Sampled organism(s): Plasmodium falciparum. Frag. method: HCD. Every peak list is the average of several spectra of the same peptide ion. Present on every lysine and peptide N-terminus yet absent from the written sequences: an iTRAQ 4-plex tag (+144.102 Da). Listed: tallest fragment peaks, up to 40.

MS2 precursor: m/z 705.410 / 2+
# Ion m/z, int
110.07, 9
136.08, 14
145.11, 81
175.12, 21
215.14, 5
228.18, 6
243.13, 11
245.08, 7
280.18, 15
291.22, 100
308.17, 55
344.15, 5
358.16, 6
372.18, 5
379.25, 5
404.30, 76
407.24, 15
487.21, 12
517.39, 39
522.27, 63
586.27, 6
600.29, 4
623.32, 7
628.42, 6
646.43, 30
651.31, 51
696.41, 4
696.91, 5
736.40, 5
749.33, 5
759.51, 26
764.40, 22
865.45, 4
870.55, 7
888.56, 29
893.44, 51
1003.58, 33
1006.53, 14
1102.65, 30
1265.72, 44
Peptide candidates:
1) YVDELEILK	0.99
Elemental formula: C60[13C]6H108N12[15N]2O19; Calculated mass: 1408.8057 Da; Bond coverage: 8 of 8
Annotation:
immonium Y 136.08
tag ion 145.11
EL-CO internal 215.14
EL internal 243.13
DE internal 245.08
a1 280.18
y1 291.22
b1 308.17
VDE internal 344.15
DEL internal 358.16
ELE internal 372.18
a2 379.25
y2 404.30
b2 407.24
DELE internal 487.21
y3 517.39
b3 522.27
a4 623.32
y4-H2O 628.42
y4 646.43
b4 651.31
precursor-H2O^2+ 696.41
precursor-H2O^2+ iso1 696.91
a5 736.40
y5 759.51
b5 764.40
a6 865.45
y6-H2O 870.55
y6 888.56
b6 893.44
y7 1003.58
b7 1006.53
y8 1102.65